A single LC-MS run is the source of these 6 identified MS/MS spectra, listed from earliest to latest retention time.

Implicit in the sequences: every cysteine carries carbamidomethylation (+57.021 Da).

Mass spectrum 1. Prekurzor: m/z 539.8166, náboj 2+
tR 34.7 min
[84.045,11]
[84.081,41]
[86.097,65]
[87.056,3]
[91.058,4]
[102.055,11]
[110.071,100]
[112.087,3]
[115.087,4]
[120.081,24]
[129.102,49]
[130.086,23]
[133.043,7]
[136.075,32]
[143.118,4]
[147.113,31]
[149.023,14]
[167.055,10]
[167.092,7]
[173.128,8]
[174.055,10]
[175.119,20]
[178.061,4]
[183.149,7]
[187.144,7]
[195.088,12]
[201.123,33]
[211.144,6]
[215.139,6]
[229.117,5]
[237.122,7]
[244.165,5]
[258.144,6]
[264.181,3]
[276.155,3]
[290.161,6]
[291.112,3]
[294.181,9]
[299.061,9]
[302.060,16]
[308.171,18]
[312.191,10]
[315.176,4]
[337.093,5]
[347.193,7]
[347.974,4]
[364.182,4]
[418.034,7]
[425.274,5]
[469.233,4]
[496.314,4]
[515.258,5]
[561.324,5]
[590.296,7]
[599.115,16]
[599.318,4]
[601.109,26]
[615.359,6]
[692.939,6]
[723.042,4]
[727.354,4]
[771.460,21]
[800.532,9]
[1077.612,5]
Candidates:
#1 LGHPLTLAEK	99%
Peaks accounted for:
110.071,imm H
86.097,imm L/I
129.102,y1-H2O
84.081,imm K-NH3
147.113,y1
130.086,y1-NH3
771.460,y7
308.171,b3
84.045,imm E-H2O
102.055,imm E
312.191,internal PLT
294.181,internal PLT-H2O
347.193,y3
258.144,y2-H2O
290.161,b3-H2O
561.324,y5
425.274,internal PLTL
143.118,a2
496.314,internal PLTLA
276.155,y2

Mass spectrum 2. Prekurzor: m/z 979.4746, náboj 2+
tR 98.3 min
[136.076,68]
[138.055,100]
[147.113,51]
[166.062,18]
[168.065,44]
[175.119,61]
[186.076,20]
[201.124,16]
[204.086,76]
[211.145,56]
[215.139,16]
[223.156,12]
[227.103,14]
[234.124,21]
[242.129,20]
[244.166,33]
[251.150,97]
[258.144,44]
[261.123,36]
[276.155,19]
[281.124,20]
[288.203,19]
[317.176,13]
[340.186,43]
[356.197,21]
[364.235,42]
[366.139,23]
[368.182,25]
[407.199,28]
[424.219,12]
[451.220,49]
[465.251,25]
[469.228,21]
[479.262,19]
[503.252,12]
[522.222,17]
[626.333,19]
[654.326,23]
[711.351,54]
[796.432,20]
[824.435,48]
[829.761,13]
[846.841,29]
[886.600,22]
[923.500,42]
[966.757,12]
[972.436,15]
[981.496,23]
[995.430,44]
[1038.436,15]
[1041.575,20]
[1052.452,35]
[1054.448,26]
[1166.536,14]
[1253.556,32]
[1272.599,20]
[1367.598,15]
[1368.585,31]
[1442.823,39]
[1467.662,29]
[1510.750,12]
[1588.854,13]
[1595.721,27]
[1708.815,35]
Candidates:
#1 LHLQVDSLGPPSESCYR	90%
Peaks accounted for:
251.150,b2
136.076,imm Y
175.119,y1
995.430,y8
364.235,b3
1052.452,y9
1367.598,y12
223.156,a2

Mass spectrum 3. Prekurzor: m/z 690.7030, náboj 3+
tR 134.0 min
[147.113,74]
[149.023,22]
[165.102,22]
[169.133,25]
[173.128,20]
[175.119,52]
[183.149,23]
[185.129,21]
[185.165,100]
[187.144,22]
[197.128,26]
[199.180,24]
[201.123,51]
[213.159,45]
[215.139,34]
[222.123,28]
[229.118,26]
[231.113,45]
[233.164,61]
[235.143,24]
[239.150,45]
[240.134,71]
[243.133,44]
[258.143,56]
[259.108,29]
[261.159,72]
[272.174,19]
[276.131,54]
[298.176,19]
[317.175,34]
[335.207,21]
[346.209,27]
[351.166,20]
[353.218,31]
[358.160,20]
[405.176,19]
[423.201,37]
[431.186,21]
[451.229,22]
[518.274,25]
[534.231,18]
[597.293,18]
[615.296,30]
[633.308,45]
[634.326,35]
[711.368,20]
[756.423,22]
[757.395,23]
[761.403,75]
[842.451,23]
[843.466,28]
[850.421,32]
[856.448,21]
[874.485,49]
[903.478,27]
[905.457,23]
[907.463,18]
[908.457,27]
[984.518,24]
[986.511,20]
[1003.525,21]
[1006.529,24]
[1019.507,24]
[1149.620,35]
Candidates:
#1 QKLEFQFFQIKDELEK	90%
Peaks accounted for:
761.403,y6
147.113,y1
240.134,b2-NH3
258.143,y2-H2O
874.485,y7
239.150,b2-H2O
633.308,y5
423.201,internal FQF
1149.620,y9
353.218,b3-NH3
615.296,y5-H2O
903.478,b7-H2O
358.160,internal DEL
405.176,internal EFQ
907.463,y14 2+

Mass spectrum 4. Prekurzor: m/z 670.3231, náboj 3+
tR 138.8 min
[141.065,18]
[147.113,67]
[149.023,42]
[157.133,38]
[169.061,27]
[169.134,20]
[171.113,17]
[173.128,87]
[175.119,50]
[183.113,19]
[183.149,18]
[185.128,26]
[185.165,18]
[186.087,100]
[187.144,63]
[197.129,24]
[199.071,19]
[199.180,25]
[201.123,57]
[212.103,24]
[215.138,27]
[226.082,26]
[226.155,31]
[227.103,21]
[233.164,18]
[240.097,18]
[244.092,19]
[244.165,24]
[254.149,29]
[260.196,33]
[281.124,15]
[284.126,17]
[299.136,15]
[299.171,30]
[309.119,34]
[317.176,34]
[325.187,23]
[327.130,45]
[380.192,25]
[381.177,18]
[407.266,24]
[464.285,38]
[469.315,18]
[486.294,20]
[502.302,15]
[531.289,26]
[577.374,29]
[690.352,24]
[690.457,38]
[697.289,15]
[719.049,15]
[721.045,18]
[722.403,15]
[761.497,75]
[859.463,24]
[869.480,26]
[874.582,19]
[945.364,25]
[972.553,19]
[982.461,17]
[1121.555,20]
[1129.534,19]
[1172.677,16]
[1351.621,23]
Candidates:
#1 ENTVTIDDDHFTVDFIK	99%
Peaks accounted for:
147.113,y1
327.130,b3-H2O
260.196,y2
226.082,b2-H2O
869.480,y7
407.266,y3
1351.621,y11
1121.555,y9
244.092,b2
722.403,y6

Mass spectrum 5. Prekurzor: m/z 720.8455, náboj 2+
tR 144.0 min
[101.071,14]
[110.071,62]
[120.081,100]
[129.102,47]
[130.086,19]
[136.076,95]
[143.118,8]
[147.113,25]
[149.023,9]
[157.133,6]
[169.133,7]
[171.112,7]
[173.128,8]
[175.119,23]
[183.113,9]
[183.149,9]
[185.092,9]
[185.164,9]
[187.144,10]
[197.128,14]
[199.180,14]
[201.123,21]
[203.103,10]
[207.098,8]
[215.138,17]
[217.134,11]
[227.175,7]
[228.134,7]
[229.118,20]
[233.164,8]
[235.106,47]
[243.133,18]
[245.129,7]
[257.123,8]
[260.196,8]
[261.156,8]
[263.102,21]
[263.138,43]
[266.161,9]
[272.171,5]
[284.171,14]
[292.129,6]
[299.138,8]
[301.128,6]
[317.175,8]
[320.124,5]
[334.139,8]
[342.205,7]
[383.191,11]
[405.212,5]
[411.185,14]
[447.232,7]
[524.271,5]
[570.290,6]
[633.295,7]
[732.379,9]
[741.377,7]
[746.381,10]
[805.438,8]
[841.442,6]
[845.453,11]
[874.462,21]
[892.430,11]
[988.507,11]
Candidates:
#1 DFFDAVIADYHK	99%
Peaks accounted for:
120.081,imm F
136.076,imm Y
110.071,imm H
235.106,a2
129.102,y1-H2O
147.113,y1
263.102,b2
130.086,y1-NH3
284.171,y2
845.453,y7
746.381,y6
266.161,y2-H2O
143.118,internal AV-CO
334.139,internal FDA
447.232,y3
633.295,y5
171.112,internal AV
301.128,internal YH

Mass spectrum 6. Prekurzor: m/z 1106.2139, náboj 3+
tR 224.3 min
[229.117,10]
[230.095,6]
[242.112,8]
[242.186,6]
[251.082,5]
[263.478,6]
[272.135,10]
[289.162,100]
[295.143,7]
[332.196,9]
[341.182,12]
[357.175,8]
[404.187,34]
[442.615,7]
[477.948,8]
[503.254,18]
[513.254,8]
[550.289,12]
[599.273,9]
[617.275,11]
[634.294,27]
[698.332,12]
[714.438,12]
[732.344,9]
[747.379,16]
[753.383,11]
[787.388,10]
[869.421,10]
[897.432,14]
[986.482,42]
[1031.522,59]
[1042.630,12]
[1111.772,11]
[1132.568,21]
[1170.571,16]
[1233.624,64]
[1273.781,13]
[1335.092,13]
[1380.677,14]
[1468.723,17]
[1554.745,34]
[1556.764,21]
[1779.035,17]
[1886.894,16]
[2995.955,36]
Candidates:
#1 TGTVEEVAQAIAFLSSSASSFTTGNLLMVDGGR	90%
Peaks accounted for:
289.162,y3
1233.624,y12
1031.522,y10
986.482,b10
404.187,y4
1554.745,y15
634.294,y6
1132.568,y11
503.254,y5
747.379,y7
1886.894,y19
1380.677,y13
897.432,b9-H2O
341.182,b4-H2O
698.332,b7-H2O
617.275,b6
229.117,internal VE
787.388,b8
272.135,y3-NH3
332.196,internal IAF
599.273,b6-H2O
242.112,b3-H2O

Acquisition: Sample: Schistosoma mansoni. The protease here was trypsin.